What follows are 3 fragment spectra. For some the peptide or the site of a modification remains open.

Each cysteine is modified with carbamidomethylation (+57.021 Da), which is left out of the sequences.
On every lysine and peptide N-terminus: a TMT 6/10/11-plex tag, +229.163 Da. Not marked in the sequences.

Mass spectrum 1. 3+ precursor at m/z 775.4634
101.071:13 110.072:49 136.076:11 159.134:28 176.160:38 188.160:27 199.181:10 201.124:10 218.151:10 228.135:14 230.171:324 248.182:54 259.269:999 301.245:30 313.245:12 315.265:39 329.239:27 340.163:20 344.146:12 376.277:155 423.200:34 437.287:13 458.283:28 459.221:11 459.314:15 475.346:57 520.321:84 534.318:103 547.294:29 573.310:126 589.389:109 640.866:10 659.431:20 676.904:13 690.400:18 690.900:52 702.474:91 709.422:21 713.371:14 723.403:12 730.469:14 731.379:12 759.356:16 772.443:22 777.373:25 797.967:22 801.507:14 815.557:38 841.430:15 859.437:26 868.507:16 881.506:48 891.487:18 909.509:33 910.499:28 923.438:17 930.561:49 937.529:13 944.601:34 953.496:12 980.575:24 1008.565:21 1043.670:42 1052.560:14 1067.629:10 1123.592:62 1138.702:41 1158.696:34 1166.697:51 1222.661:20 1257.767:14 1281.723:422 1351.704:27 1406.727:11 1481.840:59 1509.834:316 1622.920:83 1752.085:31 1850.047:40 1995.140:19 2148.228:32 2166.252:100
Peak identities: 376.277 is y(1) +K, 475.346 is y(2) +V, 589.389 is y(3) +N, 702.474 is y(4) +I, 815.557 is y(5) +I, 944.601 is y(6) +E, 1043.670 is y(7) +V, 1158.696 is y(8) +D, 1257.767 is y(9) +V, 1752.085 is y(11) +KH, 329.239 is b(1) +V, 458.283 is b(2) +E, 573.310 is b(3) +D, 930.561 is b(4) +K, 1067.629 is b(5) +H, 534.318 is b(5)(2+), 1166.697 is b(6) +V, 1281.723 is b(7) +D, 690.900 is b(8)(2+) +V, 1509.834 is b(9) +E, 1622.920 is b(10) +I, 868.507 is b(11)(2+) +I, 1850.047 is b(12) +N, 301.245 is a(1), 1138.702 is a(6), 1481.840 is a(9), 228.135 is internal-IN, 344.146 is internal-DVE, 709.422 is internal-DKHV, 110.072 is Imm-H, 230.171 is cleaved tag
Putative peptide: VEDKHVDVEIINVK (50%); or VEDKHVDVEILNVK (50%)
The I/L forms fit the peaks equally well.

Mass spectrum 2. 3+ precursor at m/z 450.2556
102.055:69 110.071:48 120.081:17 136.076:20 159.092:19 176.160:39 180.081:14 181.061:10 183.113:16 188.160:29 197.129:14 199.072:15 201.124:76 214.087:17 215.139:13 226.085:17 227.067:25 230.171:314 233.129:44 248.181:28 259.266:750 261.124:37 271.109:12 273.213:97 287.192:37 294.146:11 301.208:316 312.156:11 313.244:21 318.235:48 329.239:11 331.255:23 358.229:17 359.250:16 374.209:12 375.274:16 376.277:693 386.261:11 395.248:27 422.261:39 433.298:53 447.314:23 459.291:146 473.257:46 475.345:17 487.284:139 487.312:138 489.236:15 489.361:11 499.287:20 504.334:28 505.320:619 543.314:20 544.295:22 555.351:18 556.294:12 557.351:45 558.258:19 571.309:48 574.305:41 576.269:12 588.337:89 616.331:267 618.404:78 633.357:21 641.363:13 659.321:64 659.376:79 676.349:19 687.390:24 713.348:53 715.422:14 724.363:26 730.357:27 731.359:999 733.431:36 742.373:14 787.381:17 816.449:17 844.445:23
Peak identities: 376.277 is y(1) +K, 505.320 is y(2) +E, 618.404 is y(3) +L, 733.431 is y(4) +D, 301.208 is b(1) +A, 487.284 is b(2) +W, 616.331 is b(3) +E, 731.359 is b(4) +D, 844.445 is b(5) +L, 359.250 is y(1)-NH3, 487.312 is y(2)-H2O, 715.422 is y(4)-H2O, 713.348 is b(4)-H2O, 273.213 is a(1), 459.291 is a(2), 588.337 is a(3), 816.449 is a(5), 102.055 is Imm-E, 159.092 is Imm-W, 230.171 is cleaved tag
Putative peptide: AWEDLEK (99%)

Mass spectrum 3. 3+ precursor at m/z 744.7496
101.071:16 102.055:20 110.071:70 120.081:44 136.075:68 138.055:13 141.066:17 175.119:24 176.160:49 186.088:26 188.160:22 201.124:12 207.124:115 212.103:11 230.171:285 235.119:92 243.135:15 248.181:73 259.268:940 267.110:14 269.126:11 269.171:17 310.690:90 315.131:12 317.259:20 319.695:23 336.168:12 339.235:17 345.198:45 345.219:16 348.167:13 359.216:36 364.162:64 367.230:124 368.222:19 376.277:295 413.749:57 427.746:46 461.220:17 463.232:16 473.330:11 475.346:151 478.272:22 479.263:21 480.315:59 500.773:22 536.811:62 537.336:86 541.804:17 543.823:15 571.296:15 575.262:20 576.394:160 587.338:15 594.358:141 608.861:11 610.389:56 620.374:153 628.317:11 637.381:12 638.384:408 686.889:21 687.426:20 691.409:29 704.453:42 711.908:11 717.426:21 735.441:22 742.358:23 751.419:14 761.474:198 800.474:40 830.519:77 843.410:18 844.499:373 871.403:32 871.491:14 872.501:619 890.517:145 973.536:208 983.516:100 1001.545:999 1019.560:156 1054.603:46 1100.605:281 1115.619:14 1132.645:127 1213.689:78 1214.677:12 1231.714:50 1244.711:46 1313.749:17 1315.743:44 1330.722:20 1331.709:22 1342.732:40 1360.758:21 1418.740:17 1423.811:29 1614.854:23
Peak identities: 376.277 is y(1) +K, 475.346 is y(2) +V, 576.394 is y(3) +T, 704.453 is y(4) +Q, 761.474 is y(5) +G, 890.517 is y(6) +E, 1019.560 is y(7) +E, 1132.645 is y(8) +L, 1231.714 is y(9) +V, 1360.758 is y(10) +E, 367.230 is b(1) +H, 480.315 is b(2) +I, 537.336 is b(3) +G, 269.171 is b(3)(2+), 638.384 is b(4) +T, 319.695 is b(4)(2+), 735.441 is b(5) +P, 368.222 is b(5)(2+), 872.501 is b(6) +H, 1001.545 is b(7) +E, 1100.605 is b(8) +V, 1213.689 is b(9) +L, 1342.732 is b(10) +E, 687.426 is y(4)-NH3, 1115.619 is y(8)-NH3, 1214.677 is y(9)-NH3, 620.374 is b(4)-H2O, 310.690 is b(4)-H2O(2+), 717.426 is b(5)-H2O, 359.216 is b(5)-H2O(2+), 427.746 is b(6)-H2O(2+), 541.804 is b(8)-H2O(2+), 339.235 is a(1), 610.389 is a(4), 844.499 is a(6), 186.088 is internal-GQ, 201.124 is internal-TV, 207.124 is internal-PH-CO, 235.119 is internal-PH, 243.135 is internal-LE, 267.110 is internal-HE, 315.131 is internal-EGQ, 336.168 is internal-TPH, 364.162 is internal-PHE, 463.232 is internal-PHEV, 479.263 is internal-HEVL, 101.071 is Imm-Q, 102.055 is Imm-E, 110.071 is Imm-H, 230.171 is cleaved tag
Putative peptide: HIGTPHEVLEEGQTVK (99%)

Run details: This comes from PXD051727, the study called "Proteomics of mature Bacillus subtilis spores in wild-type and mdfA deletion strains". Source organism: Bacillus subtilis PY79. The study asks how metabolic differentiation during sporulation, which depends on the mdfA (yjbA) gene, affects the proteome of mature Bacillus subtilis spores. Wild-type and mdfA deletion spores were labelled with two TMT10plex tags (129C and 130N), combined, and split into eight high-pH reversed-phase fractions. The peptides come from proteins digested with trypsin. The spectra were recorded on Orbitrap Fusion.